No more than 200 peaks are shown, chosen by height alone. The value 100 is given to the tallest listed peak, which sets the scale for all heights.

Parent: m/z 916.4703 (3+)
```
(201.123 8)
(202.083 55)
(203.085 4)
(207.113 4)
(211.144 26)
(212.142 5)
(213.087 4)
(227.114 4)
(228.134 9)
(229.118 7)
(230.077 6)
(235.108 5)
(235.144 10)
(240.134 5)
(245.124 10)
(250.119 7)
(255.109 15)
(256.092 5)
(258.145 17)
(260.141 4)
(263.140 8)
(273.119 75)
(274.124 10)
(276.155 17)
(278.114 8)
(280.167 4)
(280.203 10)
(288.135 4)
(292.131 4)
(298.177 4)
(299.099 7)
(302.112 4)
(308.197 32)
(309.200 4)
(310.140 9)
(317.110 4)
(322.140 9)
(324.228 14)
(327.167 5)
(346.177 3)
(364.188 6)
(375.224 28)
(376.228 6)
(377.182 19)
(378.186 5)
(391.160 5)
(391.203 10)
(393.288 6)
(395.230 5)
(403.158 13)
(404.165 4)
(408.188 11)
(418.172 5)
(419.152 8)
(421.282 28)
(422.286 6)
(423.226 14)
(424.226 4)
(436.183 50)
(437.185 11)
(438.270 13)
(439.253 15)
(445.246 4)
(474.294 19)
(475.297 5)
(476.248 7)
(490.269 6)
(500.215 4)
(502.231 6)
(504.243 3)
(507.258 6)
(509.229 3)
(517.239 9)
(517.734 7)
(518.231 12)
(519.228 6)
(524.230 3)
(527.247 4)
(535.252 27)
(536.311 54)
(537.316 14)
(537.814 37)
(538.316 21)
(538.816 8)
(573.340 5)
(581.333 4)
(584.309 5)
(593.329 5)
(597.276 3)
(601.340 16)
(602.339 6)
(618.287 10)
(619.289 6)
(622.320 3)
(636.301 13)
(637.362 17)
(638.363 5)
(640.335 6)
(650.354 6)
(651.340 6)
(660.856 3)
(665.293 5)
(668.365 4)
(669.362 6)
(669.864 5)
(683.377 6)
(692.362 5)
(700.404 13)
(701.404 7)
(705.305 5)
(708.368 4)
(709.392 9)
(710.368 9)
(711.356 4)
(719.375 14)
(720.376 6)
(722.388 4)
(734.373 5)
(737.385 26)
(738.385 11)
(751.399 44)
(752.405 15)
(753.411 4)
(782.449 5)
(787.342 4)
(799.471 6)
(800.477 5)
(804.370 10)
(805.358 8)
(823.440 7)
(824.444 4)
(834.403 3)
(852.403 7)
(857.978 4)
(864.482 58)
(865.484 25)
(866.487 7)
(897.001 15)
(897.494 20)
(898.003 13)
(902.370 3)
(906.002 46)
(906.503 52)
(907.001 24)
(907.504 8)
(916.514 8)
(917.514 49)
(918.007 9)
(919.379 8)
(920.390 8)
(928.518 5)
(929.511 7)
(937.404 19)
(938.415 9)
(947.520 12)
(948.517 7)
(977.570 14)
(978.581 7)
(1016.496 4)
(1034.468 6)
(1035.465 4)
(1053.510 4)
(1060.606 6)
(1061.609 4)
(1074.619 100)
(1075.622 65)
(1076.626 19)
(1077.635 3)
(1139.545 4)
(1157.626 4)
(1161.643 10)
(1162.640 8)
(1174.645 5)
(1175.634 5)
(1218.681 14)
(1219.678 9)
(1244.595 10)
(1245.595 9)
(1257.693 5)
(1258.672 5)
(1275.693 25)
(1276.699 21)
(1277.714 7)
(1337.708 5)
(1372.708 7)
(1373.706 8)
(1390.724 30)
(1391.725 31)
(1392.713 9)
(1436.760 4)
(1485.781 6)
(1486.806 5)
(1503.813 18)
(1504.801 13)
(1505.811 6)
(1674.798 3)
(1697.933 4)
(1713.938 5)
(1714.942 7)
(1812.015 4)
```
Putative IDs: {"NSAYVTWDPPIIDGGSPIINYVVEK": "99%"}
Chemical formula: C127H191N29O39; Calculated monoisotopic mass: 2746.3854 Da; Precursor error: +1.3 ppm; Matched intensity: 76%; Measured neutral mass: 2746.389 Da; Order not fixed by the main ion series: N1-S2, W7-D8, P10-I11, E24-K25
Identified fragments: internal-VT 201.12, b2 202.08, b2 13C 203.09, internal-AY-CO 207.11, internal-PI 211.14, internal-DP 213.09, internal-IN 228.13, internal-ID 229.12, internal-DGG 230.08, internal-AY 235.11, internal-YV-CO 235.14, a3 245.12, internal-NY-CO 250.12, b3-H2O 255.11, b3-NH3 256.09, y2-H2O 258.15, internal-TW-CO 260.14, internal-YV 263.14, b3 273.12, b3 13C 274.12, y2 276.16, internal-NY 278.11, internal-SPI-H2O 280.17, internal-TW 288.14, internal-SPI 298.18, internal-WD 302.11, internal-PPI 308.20, internal-PPI 13C 309.20, internal-DPP 310.14, internal-DGGS 317.11, internal-SAY 322.14, internal-PII 324.23, internal-YVT-H2O 346.18, internal-YVT 364.19, y3 375.22, y3 13C 376.23, internal-NYV 377.18, internal-NYV 13C 378.19, a4 408.19, b4-H2O 418.17, b4-NH3 419.15, internal-PPII 421.28, internal-PPII 13C 422.29, internal-DPPI 423.23, internal-DPPI 13C 424.23, b4 436.18, b4 13C 437.19, internal-PIIN 438.27, internal-PIID 439.25, y4 474.29, y4 13C 475.30, internal-NYVV 476.25, internal-INYV 490.27, internal-TWDP 500.22, internal-VTWD 502.23, a5 507.26, b5-H2O 517.24, b5-NH3 518.23, b5 535.25, internal-PPIID 536.31, internal-PPIID 13C 537.32, y9++ 537.81, y9++ 13C 538.32, y9++ 13C2 538.82, y10++ 581.33, internal-PPIIDG 593.33, b6-H2O 618.29, b6-H2O 13C 619.29, b6 636.30, y5 637.36, y5 13C 638.36, internal-PIINYV 700.40, internal-PIINYV 13C 701.40, y6-NH3 734.37, y6 751.40, y6 13C 752.41, y6 13C2 753.41, b7-H2O 804.37, b7-NH3 805.36, y7 864.48, y7 13C 865.48, y7 13C2 866.49, y17-H2O++ 897.00, y17-NH3++ 897.49, y17-NH3++ 13C 898.00, y17++ 906.00, y17++ 13C 906.50, y17++ 13C2 907.00, y17++ 13C3 907.50, b8 937.40, b8 13C 938.42, y8 977.57, y8 13C 978.58, b9 1034.47, b9 13C 1035.47, y9 1074.62, y9 13C 1075.62, y9 13C2 1076.63, y9 13C3 1077.64, y10 1161.64, y10 13C 1162.64, y11 1218.68, y11 13C 1219.68, b11 1244.60, b11 13C 1245.60, y12-H2O 1257.69, y12-NH3 1258.67, y12 1275.69, y12 13C 1276.70, y13-H2O 1372.71, y13-NH3 1373.71, y13 1390.72, y13 13C 1391.73, y14 1503.81, y16 1713.94, y16 13C 1714.94

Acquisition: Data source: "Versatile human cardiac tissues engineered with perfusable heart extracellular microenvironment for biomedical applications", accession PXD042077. Sample species: Sus scrofa domesticus. Porcine hearts decellularized and processed to ECM hydrogel; bottom-up proteomics digestion; LC-MS/MS on Q Exactive HF. The sample: material: decellularized heart extracellular matrix hydrogel. Proteolytic enzyme: trypsin. Instrument used: Q Exactive HF. Fragmentation used: HCD.